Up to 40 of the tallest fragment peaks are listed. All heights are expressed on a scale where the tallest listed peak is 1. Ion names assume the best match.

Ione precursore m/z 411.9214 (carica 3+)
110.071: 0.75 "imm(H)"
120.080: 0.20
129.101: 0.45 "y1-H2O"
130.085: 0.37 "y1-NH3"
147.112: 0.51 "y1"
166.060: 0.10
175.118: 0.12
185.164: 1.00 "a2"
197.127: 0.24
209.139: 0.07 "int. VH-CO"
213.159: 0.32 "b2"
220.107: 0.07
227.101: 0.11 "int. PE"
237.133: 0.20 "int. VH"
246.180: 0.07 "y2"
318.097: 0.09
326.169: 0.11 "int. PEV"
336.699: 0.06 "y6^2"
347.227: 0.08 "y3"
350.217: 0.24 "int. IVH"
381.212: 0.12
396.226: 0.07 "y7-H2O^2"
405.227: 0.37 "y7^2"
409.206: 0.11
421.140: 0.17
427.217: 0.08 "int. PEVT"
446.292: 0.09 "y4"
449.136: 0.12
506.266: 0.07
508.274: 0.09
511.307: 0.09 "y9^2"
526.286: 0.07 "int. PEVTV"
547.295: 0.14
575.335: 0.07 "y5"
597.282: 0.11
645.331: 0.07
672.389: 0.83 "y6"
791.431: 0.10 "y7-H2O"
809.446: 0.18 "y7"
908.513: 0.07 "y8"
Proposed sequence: LVIVHPEVTVK (99%)
Modifications: none | Explained intensity: 78% | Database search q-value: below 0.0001 | Organism: Homo sapiens | Observed mass: 1232.742 Da

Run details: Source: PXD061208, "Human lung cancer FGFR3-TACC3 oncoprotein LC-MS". Origin (species): Homo sapiens. RIPA lysis, anti-FLAG M2 bead immunoprecipitation, FASP trypsin digestion; nanoLC (C18, 60 min gradient) on Orbitrap Exploris 480 with FAIMS (-40/-60 V), DDA HCD, label-free. Sample details: strain: A549; material: cell lysate immunoprecipitate; extract: anti-FLAG immunoprecipitation. The digesting enzyme was trypsin. Precursors were fragmented using HCD; instrument: Orbitrap Exploris 480.